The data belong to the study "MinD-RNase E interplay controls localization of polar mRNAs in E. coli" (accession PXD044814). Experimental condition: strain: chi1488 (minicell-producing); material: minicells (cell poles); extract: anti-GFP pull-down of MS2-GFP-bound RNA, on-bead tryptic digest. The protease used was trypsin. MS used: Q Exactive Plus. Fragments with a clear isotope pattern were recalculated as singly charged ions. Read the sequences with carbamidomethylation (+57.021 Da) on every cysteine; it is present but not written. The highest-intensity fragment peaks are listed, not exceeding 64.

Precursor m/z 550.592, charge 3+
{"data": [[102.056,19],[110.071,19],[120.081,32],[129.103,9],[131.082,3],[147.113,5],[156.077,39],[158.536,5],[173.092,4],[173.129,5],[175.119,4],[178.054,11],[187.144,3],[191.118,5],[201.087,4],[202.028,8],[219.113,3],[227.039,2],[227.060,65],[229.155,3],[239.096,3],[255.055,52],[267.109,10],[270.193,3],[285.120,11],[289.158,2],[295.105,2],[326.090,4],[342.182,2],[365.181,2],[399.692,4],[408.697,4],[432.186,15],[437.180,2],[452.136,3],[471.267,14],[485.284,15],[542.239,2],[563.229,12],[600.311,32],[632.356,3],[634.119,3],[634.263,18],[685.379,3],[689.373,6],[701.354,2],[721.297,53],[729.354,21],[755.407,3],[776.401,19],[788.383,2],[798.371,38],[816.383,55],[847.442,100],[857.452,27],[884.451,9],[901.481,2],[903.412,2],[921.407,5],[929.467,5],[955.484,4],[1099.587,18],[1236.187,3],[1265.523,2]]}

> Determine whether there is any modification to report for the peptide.
No, there is none to report.

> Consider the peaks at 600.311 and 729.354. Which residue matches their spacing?
The peaks are 129.043 apart, matching glutamate (E) with residue mass 129.043.

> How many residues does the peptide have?
14 amino acid residues.

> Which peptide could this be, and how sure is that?
RISNEESISAMFEH, probability 99%

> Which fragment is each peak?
{"816.383": "b7", "721.297": "y6", "156.077": "y1", "798.371": "b7-H2O", "120.081": "imm. F", "600.311": "b5", "729.354": "b6", "110.071": "imm. H", "102.056": "imm. E", "634.263": "y5", "432.186": "y3", "471.267": "b4", "563.229": "y4", "285.120": "y2", "267.109": "y2-H2O", "921.407": "y8", "929.467": "b8", "399.692": "b7-H2O(2+)", "408.697": "b7(2+)", "270.193": "b2", "365.181": "b6(2+)", "701.354": "a6", "903.412": "y8-H2O"}

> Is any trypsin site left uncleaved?
It contains 1, located after R1.

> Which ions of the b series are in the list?
b2, b4, b5, b6, b7 and b8.

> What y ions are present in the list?
y1, y2, y3, y4, y5, y6 and y8.